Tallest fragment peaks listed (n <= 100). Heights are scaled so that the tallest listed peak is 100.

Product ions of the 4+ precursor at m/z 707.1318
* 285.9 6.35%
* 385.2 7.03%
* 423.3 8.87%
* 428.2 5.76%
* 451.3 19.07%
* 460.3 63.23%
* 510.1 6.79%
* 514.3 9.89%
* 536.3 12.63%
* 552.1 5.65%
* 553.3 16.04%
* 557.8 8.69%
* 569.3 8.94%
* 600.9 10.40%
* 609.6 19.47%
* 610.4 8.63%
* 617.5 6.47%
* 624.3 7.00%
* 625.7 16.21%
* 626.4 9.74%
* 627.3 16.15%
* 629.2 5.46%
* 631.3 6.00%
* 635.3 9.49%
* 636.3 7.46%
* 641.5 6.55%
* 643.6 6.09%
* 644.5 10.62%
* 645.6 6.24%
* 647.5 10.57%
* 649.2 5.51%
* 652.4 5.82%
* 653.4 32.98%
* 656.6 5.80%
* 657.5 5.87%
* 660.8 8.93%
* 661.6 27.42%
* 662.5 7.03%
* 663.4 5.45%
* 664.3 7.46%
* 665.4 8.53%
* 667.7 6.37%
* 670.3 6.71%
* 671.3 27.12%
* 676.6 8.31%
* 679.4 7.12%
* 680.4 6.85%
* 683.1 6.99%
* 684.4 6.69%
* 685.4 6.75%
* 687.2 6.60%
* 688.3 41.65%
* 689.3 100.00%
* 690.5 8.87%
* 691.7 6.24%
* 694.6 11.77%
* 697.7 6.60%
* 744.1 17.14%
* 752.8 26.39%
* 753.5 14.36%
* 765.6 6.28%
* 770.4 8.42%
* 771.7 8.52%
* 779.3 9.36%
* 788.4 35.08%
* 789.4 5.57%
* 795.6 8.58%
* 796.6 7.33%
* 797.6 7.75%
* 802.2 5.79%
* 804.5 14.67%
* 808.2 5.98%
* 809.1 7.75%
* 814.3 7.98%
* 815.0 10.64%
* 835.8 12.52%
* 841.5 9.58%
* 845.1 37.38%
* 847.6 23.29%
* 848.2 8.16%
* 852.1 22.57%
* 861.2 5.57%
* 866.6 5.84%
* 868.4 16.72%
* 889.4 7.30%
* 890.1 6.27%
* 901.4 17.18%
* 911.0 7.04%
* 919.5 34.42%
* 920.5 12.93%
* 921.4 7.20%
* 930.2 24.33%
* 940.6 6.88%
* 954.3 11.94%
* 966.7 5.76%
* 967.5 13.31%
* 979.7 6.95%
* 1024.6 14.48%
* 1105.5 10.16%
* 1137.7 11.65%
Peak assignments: y8(2+) = 460.3, y16(2+) = 845.1, y15(2+) = 788.4, y8 = 919.5, y12(2+) = 653.4, b14(2+) = 661.6, y14(2+) = 752.8, y18(2+) = 930.2, b18-H2O(2+) = 852.1, y17(2+) or y8-H2O = 901.4, b9 = 868.4, b6 = 627.3, y10(2+) = 553.3, b17(2+) = 804.5, b11 = 1024.6, b10 = 967.5, y8 iso1 = 920.5, y4 = 536.3, b20(2+) = 954.3, b12 = 1137.7, y10 = 1105.5, b5 = 514.3, y3 = 423.3, b17-H2O(2+) = 795.6, b8 = 797.6, y5 = 664.3, b4 = 385.2, y19(2+) = 979.7
Peptide call: DGLVEIGLAVGIIAAQSIGEPGTQLTM(+15.99)R 0.99
PTMs: oxidation on M27
Chemical formula: C122H209N33O41S
Calculated monoisotopic mass: 2824.5004 Da
Backbone bonds with an ion: 17 of 27
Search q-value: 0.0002

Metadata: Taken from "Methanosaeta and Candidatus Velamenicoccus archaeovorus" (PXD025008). Experimental condition: run type: fraction series; organism: Methanosaeta and Candidatus Velamenicoccus archaeovorus (enrichment culture); material: cells; medium: methanogenic medium with limonene as carbon source; extract: 10 000 S pellet (10kS cells); fraction: gel slice 01. The proteins had been digested by trypsin. Setup: LTQ Orbitrap Velos, CID. Fragment tolerance: 0.5 m/z.